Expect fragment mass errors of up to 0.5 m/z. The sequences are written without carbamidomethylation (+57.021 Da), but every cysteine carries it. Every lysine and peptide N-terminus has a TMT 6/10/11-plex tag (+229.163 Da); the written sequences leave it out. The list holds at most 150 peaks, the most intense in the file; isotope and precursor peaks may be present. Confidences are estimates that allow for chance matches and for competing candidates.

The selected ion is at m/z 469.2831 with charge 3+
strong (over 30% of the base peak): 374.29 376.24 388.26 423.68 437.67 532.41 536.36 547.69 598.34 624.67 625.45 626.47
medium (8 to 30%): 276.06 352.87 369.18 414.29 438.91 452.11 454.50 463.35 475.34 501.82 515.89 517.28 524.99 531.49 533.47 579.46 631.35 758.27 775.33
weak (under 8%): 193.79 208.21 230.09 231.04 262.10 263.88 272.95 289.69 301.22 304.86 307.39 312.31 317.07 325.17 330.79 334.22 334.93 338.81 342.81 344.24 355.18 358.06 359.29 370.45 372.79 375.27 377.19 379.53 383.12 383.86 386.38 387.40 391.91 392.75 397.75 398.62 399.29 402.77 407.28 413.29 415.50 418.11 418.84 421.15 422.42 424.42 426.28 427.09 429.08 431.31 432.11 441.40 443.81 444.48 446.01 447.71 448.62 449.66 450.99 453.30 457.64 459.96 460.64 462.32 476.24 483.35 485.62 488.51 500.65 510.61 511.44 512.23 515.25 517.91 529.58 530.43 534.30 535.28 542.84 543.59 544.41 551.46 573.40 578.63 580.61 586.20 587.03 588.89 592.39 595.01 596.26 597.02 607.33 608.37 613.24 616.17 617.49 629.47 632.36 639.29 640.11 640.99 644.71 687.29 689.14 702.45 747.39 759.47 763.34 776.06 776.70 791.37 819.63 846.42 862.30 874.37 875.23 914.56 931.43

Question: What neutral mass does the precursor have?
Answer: Take the m/z, subtract 1.00728, multiply what remains by 3, and you get 1404.827 Da.

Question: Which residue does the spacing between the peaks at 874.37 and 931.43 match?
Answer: The two peaks differ by 57.06; this matches glycine (G), residue mass 57.02.

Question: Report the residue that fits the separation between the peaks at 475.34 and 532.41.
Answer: The separation is 57.07, consistent with glycine (G) at residue mass 57.02.

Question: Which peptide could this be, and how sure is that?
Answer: RGTCAVGVK 0.99

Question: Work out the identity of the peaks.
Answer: 532.41 y3, 437.67 b6²⁺, 388.26 b5²⁺, 376.24 y1, 463.35 precursor-H2O³⁺, 515.89 b8²⁺, 631.35 y4, 475.34 y2, 533.47 y3 isotope, 501.82 y8-H2O²⁺, 352.87 b4²⁺, 775.33 b5, 702.45 y5, 377.19 y1 isotope, 874.37 b6, 386.38 b1, 632.36 y4 isotope, 931.43 b7, 476.24 y2 isotope, 875.23 b6 isotope

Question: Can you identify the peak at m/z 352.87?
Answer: It is b4²⁺ at m/z 352.87: the first 4 residues (RGTC), charge 2+.